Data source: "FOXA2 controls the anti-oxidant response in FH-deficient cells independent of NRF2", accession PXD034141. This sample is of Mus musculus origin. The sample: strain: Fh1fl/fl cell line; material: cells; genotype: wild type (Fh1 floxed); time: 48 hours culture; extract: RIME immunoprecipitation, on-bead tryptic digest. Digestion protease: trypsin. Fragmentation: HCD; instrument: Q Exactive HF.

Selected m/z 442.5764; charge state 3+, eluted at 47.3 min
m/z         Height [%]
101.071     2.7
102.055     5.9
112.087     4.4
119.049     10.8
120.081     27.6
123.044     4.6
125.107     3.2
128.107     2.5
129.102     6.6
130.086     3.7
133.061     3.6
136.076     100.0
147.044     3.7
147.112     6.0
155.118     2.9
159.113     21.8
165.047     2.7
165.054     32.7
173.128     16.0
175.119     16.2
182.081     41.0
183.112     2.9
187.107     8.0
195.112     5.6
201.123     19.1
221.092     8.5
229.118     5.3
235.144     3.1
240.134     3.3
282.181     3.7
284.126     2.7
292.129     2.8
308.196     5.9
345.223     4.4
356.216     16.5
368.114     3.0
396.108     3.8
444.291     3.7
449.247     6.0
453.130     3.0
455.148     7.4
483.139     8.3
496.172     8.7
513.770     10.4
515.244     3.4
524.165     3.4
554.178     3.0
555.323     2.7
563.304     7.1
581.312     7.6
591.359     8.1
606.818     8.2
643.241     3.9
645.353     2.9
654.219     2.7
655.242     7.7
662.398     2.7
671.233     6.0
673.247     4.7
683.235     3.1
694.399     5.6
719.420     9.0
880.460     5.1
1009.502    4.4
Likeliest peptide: LSVEADIN[Ammonia-loss]GLRR (confidence 0.70)
Fragment matches: 102.055 is immonium E, 112.087 is immonium R-NH3, 173.128 is a2, 175.119 is y1, 183.112 is b2-H2O, 201.123 is b2, 282.181 is b3-H2O, 356.216 is y6++, 449.247 is y8++, 513.770 is y9++, 563.304 is y10++, 581.312 is y5-NH3, 606.818 is y11++, 694.399 is y6-NH3, 880.460 is y8-NH3, 1009.502 is y9-NH3